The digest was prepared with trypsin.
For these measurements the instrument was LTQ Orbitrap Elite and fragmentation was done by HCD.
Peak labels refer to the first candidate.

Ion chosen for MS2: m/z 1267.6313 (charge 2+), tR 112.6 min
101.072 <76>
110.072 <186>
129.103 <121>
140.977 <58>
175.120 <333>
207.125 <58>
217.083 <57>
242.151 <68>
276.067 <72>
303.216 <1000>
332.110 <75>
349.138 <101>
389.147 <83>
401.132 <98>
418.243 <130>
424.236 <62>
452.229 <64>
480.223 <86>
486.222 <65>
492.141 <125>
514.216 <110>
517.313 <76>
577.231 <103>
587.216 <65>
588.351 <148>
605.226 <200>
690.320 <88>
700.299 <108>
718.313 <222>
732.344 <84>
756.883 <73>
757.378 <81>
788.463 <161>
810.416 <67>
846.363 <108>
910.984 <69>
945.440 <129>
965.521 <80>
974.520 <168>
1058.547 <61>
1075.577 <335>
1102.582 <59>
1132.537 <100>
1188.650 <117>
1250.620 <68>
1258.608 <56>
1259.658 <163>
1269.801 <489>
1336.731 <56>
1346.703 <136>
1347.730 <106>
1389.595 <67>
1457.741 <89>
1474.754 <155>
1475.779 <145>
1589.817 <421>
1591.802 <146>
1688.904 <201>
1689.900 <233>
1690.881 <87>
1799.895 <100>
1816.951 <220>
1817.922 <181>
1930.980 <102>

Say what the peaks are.
175.120 y1; 303.216 y2; 418.243 y3; 517.313 y4; 588.351 y5; 788.463 y7; 974.520 y9; 1075.577 y10; 1188.650 y11; 1589.817 y15; 1688.904 y16; 1816.951 y17; 965.521 y18(2+); 217.083 b2; 332.110 b3; 492.141 b4; 605.226 b5; 718.313 b6; 846.363 b7; 945.440 b8; 1058.547 y10-NH3; 587.216 b5-H2O; 700.299 b6-H2O; 577.231 a5; 690.320 a6; 1258.608 p-H2O(2+); 242.151 int(LQ); 276.067 int(DC[+57.0215]); 101.072 imm Q; 1689.900 y16 isotope

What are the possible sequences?
SEDC[+57.0215]LLQVDQSAITGESLAVDKR
Chance of being right: 99%

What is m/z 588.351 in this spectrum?
The identity of the m/z 588.351 peak is y5: the last 5 residues (AVDKR), charge 1+.